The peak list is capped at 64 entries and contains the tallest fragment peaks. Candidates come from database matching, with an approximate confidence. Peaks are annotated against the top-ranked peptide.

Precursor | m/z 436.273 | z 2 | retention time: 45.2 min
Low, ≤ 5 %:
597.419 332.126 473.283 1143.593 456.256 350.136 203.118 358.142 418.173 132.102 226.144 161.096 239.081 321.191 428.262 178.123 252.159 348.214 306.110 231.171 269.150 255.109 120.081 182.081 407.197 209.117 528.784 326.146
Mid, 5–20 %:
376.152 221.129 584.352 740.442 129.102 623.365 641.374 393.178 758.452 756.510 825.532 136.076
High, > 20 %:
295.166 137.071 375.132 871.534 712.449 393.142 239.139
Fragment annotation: y1 = 132.102; y2 = 231.171; b2-NH3 = 255.109; b6^2+ = 321.191; b3-NH3 = 326.146; a4 = 428.262; b4 = 456.256; b5 = 584.352; b6-H2O = 623.365; b6 = 641.374; a7 = 712.449; b7 = 740.442; y7 = 756.510; parent = 871.534
Proposed peptides:
#1 DRALKGVL [very likely]
Elemental formula: C38H70N12O11; Theoretical neutral mass: 870.5287 Da; Species: Homo sapiens; Residues whose order the peaks leave open: R2-L4

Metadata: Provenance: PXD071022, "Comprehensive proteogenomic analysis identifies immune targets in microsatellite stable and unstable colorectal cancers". Sampled organism(s): Homo sapiens. Sample conditions: material: primary tumor tissue (colon); clinical group: colorectal adenocarcinoma; extract: HLA class I peptides (W6/32 immunoprecipitation). Enzyme: none (no digestion step). Spectrometer: Orbitrap Ascend.